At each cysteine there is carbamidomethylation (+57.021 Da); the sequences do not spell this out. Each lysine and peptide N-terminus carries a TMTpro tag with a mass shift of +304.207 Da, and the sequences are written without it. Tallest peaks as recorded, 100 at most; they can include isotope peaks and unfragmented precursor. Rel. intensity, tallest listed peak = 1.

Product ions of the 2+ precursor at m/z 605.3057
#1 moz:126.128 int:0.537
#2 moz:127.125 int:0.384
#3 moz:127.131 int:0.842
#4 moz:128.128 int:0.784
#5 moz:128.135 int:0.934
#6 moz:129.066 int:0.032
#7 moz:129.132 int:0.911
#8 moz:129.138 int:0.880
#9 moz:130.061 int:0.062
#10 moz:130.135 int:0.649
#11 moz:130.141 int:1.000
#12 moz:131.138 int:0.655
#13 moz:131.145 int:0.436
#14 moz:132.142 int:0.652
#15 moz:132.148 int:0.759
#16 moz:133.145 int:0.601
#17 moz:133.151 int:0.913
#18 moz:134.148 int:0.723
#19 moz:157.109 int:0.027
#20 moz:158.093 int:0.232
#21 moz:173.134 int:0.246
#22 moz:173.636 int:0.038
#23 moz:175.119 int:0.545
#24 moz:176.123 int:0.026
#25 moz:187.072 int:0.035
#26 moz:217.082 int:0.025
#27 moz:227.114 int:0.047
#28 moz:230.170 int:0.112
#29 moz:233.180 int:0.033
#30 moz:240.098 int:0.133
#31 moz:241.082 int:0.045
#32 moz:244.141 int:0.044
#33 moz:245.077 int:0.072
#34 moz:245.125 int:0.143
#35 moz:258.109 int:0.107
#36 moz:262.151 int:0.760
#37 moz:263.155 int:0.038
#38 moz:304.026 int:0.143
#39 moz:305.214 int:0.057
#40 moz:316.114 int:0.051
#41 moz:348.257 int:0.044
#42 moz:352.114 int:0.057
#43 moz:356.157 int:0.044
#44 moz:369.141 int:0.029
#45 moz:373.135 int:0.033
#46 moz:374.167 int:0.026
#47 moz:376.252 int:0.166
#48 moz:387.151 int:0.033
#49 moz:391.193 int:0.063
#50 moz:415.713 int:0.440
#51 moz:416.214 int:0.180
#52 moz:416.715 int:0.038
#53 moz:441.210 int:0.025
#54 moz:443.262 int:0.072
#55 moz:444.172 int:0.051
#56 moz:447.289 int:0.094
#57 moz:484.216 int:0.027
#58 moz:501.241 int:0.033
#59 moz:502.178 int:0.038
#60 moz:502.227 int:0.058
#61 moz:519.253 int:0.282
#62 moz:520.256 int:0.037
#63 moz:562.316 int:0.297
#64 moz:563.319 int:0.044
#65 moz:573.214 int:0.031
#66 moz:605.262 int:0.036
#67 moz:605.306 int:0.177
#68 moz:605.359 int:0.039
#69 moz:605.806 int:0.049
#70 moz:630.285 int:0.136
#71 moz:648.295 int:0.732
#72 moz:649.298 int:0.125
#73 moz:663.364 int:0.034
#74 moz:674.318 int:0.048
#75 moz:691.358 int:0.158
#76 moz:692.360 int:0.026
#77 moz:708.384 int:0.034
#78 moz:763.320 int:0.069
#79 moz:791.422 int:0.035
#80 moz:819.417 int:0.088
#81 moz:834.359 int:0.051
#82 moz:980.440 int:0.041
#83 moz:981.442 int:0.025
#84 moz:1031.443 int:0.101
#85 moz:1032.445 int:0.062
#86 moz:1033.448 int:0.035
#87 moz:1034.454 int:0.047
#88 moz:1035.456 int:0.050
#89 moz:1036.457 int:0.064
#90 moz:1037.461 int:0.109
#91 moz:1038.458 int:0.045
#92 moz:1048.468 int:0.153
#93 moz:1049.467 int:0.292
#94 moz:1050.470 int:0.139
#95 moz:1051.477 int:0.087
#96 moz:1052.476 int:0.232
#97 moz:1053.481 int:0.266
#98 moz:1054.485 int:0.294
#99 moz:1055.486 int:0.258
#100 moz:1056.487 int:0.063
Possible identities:
  AADEQESR | 99%
Error: +0.9 ppm | Backbone bonds with an ion: 7 of 7 | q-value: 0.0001 | Precursor neutral mass: 1208.597 Da
Assigned peaks: 126.128 (reporter ion), 127.125 (reporter ion), 127.131 (reporter ion), 128.128 (reporter ion), 128.135 (reporter ion), 129.132 (reporter ion), 129.138 (reporter ion), 130.135 (reporter ion), 130.141 (reporter ion), 131.138 (reporter ion), 131.145 (reporter ion), 132.142 (reporter ion), 132.148 (reporter ion), 133.145 (reporter ion), 133.151 (reporter ion), 134.148 (reporter ion), 157.109 (y1-18), 158.093 (y1-17), 175.119 (y1), 176.123 (y1 iso1), 187.072 (internal-AD), 217.082 (internal-ES), 240.098 (internal-EQ-18), 244.141 (y2-18), 245.077 (internal-DE), 245.125 (y2-17), 258.109 (internal-EQ), 262.151 (y2), 263.155 (y2 iso1), 305.214 (whole tag), 316.114 (internal-ADE), 348.257 (a1), 369.141 (internal-EQE-18), 373.135 (internal-DEQ), 374.167 (y3-17), 376.252 (b1), 387.151 (internal-EQE), 391.193 (y3), 444.172 (internal-ADEQ), 447.289 (b2), 501.241 (y4-18), 502.178 (internal-DEQE), 502.227 (y4-17), 519.253 (y4), 520.256 (y4 iso1), 562.316 (b3), 563.319 (b3 iso1), 605.306 (parent(2+)), 605.806 (parent(2+) iso1), 630.285 (y5-18), 648.295 (y5), 649.298 (y5 iso1), 663.364 (a4), 691.358 (b4), 692.360 (b4 iso1), 763.320 (y6), 791.422 (a5), 819.417 (b5), 834.359 (y7)

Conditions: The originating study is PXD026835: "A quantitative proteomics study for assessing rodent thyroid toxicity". The specimen is from Rattus norvegicus. Conditions of this sample: strain: Wistar (RjHan:WI), male; material: liver; fraction: 2. Digestion was done with trypsin. Measured on Q Exactive HF (HCD).